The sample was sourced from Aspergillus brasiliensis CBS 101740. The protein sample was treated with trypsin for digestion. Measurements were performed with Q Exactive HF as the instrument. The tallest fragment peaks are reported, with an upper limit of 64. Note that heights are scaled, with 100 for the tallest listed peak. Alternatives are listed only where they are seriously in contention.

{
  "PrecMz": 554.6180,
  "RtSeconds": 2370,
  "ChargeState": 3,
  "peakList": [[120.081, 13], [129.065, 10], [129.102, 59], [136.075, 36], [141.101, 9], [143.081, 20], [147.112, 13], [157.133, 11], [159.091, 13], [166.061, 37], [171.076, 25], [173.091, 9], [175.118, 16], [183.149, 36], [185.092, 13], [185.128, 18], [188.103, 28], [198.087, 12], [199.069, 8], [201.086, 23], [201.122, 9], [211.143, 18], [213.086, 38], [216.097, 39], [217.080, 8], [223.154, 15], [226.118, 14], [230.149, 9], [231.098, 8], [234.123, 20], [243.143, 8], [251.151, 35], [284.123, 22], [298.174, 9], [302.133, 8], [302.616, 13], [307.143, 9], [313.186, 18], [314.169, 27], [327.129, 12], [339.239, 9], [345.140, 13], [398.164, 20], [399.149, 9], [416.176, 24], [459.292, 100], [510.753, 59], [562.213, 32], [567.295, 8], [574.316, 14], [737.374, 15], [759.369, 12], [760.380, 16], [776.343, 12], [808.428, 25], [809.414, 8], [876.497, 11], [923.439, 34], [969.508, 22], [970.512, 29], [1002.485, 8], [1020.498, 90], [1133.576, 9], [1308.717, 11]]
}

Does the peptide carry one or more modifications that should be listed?
No reportable modification.

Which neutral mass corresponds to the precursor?
With 1.00728 as the proton mass, (m/z − 1.00728) × 3 = 1660.832 Da.

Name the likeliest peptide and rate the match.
{"NTEAIIPDAYDPSKK": "near certain"}

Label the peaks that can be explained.
m/z 129.102: y1-H2O
m/z 136.075: imm Y
m/z 147.112: y1
m/z 157.133: int. AI-CO
m/z 173.091: int. EA-CO
m/z 183.149: int. IP-CO
m/z 185.092: int. PS
m/z 185.128: int. AI
m/z 188.103: a2
m/z 198.087: b2-H2O
m/z 199.069: b2-NH3
m/z 201.086: int. EA
m/z 211.143: int. IP
m/z 213.086: int. PD
m/z 216.097: b2
m/z 230.149: y4^2+
m/z 231.098: int. TE
m/z 284.123: int. PDA
m/z 302.133: int. TEA
m/z 313.186: int. PSK
m/z 314.169: int. EAI
m/z 327.129: b3-H2O
m/z 345.140: b3
m/z 398.164: b4-H2O
m/z 399.149: b4-NH3
m/z 416.176: b4
m/z 459.292: y4
m/z 510.753: y9^2+
m/z 562.213: int. PDAYD
m/z 567.295: y10^2+
m/z 574.316: y5
m/z 737.374: y6
m/z 808.428: y7
m/z 923.439: y8
m/z 1002.485: y9-H2O
m/z 1020.498: y9
m/z 1133.576: y10

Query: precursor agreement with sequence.
Taking 554.6175 as the calculated m/z, the error equals +0.8 ppm.

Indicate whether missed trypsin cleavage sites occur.
Total missed: 1 (after K14).

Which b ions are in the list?
b2, b3 and b4.

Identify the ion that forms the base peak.
m/z 459.292 corresponds to y4, i.e. the last 4 residues (PSKK), charge 1+.